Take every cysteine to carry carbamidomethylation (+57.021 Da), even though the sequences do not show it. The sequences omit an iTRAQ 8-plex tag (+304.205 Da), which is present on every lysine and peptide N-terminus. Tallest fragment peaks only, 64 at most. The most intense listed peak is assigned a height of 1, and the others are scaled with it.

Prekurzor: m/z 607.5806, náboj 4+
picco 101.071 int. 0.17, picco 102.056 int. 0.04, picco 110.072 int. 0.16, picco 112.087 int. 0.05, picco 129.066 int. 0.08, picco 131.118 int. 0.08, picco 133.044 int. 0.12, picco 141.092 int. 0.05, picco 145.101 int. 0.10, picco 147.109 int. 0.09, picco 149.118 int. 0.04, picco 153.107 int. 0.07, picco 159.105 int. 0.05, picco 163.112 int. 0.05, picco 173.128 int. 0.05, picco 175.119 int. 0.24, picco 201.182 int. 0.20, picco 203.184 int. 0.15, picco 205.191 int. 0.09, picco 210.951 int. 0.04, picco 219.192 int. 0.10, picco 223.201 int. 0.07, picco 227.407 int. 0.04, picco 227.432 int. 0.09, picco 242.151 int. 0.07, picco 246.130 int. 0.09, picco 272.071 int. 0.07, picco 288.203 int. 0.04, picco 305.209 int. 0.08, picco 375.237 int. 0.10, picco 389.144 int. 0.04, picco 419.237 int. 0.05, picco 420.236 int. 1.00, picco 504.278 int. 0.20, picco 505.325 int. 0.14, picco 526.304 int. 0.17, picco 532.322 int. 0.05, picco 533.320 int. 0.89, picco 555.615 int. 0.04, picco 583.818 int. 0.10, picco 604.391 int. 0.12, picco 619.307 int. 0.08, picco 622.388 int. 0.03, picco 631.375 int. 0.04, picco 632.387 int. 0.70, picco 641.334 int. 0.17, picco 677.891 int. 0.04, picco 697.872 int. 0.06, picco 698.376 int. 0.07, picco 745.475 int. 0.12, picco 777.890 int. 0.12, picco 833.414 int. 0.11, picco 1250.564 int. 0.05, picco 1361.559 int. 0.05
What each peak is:
- y1, 175.12
- y2, 288.20
- y3, 375.24
- y4, 504.28
- y5, 619.31
- y6^2, 526.30
- y7^2, 583.82
- y8^2, 641.33
- y9^2, 697.87
- y10^2, 777.89
- b1, 420.24
- b2, 533.32
- b3, 632.39
- b4, 745.48
- y11-17^2, 833.41
- a2, 505.33
- a3, 604.39
- int LQ, 242.15
- Q immonium, 101.07
- E immonium, 102.06
- R-17 immonium, 112.09
- C(cam) immonium, 133.04
- y9^2 iso1, 698.38
Candidate: DLVLQCLDDKDESIR
How sure: 99%
PTMs: only the fixed ones
Chemical formula: C89[13C]14H175N27[15N]2O35S
Calculated mass: 2426.2936 Da
Mass error: -0.1 ppm
Backbone bonds with an ion: 14 of 14
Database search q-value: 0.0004
Neutral mass: 2426.293 Da

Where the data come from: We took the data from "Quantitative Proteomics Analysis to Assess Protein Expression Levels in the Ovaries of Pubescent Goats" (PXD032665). Organism(s): Capra hircus. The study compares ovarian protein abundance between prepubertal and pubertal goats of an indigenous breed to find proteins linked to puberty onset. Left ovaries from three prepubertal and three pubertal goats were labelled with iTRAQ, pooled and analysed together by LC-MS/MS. Sample details: strain: Anhui white goat; material: ovary; itraq mix: prepubertal and pubertal ovaries. enzyme=trypsin. Data acquired on Q Exactive HF.